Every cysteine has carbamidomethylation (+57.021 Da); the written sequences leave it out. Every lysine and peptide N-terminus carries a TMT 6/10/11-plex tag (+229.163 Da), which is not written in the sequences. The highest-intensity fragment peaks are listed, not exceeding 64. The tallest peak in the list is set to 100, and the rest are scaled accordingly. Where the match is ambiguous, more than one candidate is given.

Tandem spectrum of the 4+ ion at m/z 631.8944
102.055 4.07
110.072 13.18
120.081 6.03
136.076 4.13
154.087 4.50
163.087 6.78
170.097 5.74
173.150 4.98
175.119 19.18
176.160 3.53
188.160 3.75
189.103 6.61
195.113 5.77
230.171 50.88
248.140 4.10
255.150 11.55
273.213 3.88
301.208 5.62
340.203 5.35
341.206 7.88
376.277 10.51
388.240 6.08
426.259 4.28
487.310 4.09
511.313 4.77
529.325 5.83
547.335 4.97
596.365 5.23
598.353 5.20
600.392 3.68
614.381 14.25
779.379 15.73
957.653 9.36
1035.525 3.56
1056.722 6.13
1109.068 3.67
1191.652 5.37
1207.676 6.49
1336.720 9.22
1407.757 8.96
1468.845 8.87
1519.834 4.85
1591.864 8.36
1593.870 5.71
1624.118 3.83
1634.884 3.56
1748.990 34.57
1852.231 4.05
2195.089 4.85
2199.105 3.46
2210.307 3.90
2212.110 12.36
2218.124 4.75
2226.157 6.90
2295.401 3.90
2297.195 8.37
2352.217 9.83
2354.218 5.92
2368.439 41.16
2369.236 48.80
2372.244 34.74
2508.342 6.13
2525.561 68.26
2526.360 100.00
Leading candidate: GTVIKVPLKVEQANNAR (0.90)
Modifications: only the fixed ones | Molecular formula: C104[13C]12H201N28[15N]3O30 | Calculated mass: 2523.5469 Da | Explained intensity: 16% | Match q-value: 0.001 | Protein: Unconventional myosin-VI (MYO6, Q9UM54) | Location: 404-420 | Taxon: Homo sapiens | Precursor neutral mass: 2523.548 Da
Fragment assignments: imm. E 102.055, y1 175.119, whole tag 230.171, b2 388.240, b3 487.310, b4 600.392, b5 957.653, b6 1056.722, y11 1468.845, b9 1624.118, b11 1852.231

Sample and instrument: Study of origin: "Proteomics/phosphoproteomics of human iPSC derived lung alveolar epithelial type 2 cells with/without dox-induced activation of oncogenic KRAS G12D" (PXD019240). Organism(s): Homo sapiens. Experimental condition: strain: iPSC line with NKX2-1 GFP and SFTPC tdTomato reporters; material: iPSC-derived alveolar epithelial type 2 cells; genotype: doxycycline-inducible KRAS G12D in AAVS1; extract: whole proteome; tmt mix: doxycycline vs vehicle. Digestion: trypsin. For these measurements the instrument was Q Exactive HF-X. The peak lists were processed by MaxQuant, which moves fragments of known charge to their 1+ m/z.